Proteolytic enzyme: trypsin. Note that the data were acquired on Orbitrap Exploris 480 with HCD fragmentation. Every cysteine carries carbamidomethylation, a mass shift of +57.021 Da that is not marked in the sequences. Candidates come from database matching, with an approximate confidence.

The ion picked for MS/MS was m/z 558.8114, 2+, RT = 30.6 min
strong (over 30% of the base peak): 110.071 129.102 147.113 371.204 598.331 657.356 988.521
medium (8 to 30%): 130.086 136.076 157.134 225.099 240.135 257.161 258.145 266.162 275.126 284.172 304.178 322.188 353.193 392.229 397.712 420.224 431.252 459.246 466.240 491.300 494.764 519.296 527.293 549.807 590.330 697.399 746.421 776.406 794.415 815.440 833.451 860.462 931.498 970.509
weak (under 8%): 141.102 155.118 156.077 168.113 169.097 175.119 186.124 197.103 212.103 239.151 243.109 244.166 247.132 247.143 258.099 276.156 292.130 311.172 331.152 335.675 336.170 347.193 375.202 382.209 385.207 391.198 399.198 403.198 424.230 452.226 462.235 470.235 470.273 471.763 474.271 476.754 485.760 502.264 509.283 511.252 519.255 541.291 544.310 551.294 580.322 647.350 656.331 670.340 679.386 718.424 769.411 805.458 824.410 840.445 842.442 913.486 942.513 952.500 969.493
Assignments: 147.113 is y1, 284.172 is y2, 371.204 is y3, 470.273 is y4, 527.293 is y5, 598.331 is y6, 697.399 is y7, 860.462 is y8, 931.498 is y9, 988.521 is y10, 494.764 is y10++, 186.124 is b2, 257.161 is b3, 420.224 is b4, 519.296 is b5, 590.330 is b6, 647.350 is b7, 746.421 is b8, 833.451 is b9, 970.509 is b10, 485.760 is b10++, 129.102 is y1-H2O, 130.086 is y1-NH3, 266.162 is y2-H2O, 353.193 is y3-H2O, 509.283 is y5-H2O, 580.322 is y6-H2O, 679.386 is y7-H2O, 913.486 is y9-H2O, 168.113 is b2-H2O, 169.097 is b2-NH3, 239.151 is b3-H2O, 240.135 is b3-NH3, 403.198 is b4-NH3, 502.264 is b5-NH3, 815.440 is b9-H2O, 952.500 is b10-H2O, 476.754 is b10-H2O++, 392.229 is a4, 491.300 is a5, 718.424 is a8, 805.458 is a9, 942.513 is a10, 549.807 is precursor-H2O++, 197.103 is int. SH-CO, 225.099 is int. SH, 292.130 is int. GAY, 391.198 is int. GAYV, 110.071 is H immonium, 136.076 is Y immonium
Potential peptides: {"KGAYVAGVSHK": "99%"}
Modifications: none
Elemental formula: C50H81N15O14
Theoretical neutral mass: 1115.6087 Da
Precursor error: -0.4 ppm
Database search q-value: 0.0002